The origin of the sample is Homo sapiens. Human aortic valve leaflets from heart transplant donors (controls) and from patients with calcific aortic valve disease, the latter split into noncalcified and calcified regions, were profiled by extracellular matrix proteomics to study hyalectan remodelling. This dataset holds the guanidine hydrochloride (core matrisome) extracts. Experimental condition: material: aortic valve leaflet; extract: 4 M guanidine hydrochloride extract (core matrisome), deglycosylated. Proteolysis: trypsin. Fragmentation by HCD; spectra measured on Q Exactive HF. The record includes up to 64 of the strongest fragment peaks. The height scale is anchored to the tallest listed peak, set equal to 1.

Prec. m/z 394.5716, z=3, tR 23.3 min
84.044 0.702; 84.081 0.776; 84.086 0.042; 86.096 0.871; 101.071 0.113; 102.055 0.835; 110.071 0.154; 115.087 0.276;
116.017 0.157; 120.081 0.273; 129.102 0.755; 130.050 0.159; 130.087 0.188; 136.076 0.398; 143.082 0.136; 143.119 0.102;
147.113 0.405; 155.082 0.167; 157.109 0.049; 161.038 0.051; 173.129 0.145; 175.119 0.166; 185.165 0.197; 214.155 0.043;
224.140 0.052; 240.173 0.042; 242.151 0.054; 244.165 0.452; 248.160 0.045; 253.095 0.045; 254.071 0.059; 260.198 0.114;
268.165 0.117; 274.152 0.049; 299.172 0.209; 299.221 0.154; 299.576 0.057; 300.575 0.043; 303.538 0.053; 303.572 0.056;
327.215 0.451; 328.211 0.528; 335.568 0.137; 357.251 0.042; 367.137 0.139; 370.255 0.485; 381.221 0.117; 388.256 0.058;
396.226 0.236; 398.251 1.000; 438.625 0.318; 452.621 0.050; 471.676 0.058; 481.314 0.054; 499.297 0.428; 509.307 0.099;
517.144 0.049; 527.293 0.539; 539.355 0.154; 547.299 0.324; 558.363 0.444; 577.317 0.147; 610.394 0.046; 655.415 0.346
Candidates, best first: {"RAVAEPGIQLK": "almost certain, 99%"}
Mods: none; Chemical formula: C52H92N16O15; Precursor neutral mass: 1180.693 Da; Cleavage: one end was not made by the enzyme
Assignments: 398.251 = b4+; 86.096 = imm(L/I); 102.055 = imm(E); 84.081 = imm(K-NH3); 129.102 = y1-H2O+; 84.044 = imm(E-H2O); 527.293 = b5+; 328.211 = y6++; 370.255 = a4+; 327.215 = b3+; 558.363 = y5+; 499.297 = a5+; 147.113 = y1+; 655.415 = y6+; 396.226 = internal PGIQ; 299.172 = internal GIQ; 130.087 = y1-NH3+; 299.221 = a3+; 268.165 = internal PGI; 381.221 = b4-NH3+; 260.198 = y2+; 101.071 = imm(Q); 509.307 = internal PGIQL; 388.256 = y3+; 242.151 = internal AVA